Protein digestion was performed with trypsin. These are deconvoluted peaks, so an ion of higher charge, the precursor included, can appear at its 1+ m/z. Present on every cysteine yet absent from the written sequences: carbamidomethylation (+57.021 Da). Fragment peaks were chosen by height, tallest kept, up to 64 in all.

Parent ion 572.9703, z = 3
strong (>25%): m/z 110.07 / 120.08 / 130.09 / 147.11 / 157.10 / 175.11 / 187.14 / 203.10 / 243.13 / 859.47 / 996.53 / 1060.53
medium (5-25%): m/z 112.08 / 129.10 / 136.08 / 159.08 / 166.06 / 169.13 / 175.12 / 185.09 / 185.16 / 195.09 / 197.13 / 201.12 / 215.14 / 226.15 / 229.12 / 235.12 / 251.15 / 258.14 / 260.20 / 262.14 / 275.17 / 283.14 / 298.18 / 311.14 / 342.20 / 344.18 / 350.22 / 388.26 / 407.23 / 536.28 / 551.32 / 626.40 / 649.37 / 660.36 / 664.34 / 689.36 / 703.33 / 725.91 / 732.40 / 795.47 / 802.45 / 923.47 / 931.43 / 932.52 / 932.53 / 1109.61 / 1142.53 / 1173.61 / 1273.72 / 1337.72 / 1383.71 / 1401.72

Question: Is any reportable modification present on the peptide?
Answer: Yes; oxidation on M10 and oxidation on M13.

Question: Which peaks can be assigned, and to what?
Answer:
y1 +K: 147.11
y2 +I: 260.20
y3 +M[+15.9949]: 407.23
y8: 923.47
y9 +H: 1060.53
y10 +I: 1173.61
y12 +EV: 1401.72
b2 +TT: 203.10
y1-H2O: 129.10
y1-NH3: 130.09
y6-CH4SO: 689.36
y7-CH4SO: 802.45
y8-CH4SO: 859.47
y9-CH4SO: 996.53
y10-CH4SO: 1109.61
y12-CH4SO: 1337.72
y12-H2O: 1383.71
b2-H2O: 185.09
b3-H2O: 298.18
a2: 175.11
int IEV: 342.20
int TIE: 344.18
int VIH: 350.22
H immonium: 110.07

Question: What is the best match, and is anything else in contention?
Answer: TTIEVIHGLM[+15.9949]AQM[+15.9949]IK - 0.99

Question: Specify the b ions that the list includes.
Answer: b2.

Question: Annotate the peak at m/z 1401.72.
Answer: Ion: y12. m/z: 1401.72. Corresponds to the last 12 residues (EVIHGLMAQMIK), charge 1+.

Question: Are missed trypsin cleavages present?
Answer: Zero.